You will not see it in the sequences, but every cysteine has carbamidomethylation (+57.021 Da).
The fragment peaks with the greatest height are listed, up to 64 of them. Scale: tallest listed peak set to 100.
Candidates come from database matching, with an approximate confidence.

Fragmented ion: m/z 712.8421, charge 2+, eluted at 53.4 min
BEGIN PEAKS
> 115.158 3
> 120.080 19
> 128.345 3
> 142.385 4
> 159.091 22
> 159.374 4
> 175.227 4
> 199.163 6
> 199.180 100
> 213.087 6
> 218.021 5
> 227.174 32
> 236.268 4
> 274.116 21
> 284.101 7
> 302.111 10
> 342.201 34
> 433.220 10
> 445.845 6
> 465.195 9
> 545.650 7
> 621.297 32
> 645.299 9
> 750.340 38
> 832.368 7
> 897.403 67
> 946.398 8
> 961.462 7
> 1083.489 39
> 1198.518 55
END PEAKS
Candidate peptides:
1. LLDWFERPDSF	99%
Modified residues: none | Precursor error: -5.3 ppm | Matched intensity: 85% | Protein: Serine/threonine-protein kinase pim-1 (PIM1, P11309) | Location: 106-116 | Protein's organism: Homo sapiens | Observed mass: 1423.670 Da
Peaks accounted for: 199.180 -> a2; 897.403 -> y7; 1198.518 -> y9; 1083.489 -> y8; 750.340 -> y6; 342.201 -> b3; 621.297 -> y5; 227.174 -> b2; 159.091 -> imm(W); 274.116 -> internal DW-CO; 120.080 -> imm(F); 302.111 -> internal DW; 433.220 -> internal FER; 465.195 -> y4; 213.087 -> internal PD

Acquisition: Species of origin: Homo sapiens. MS2 fragmentation method: HCD.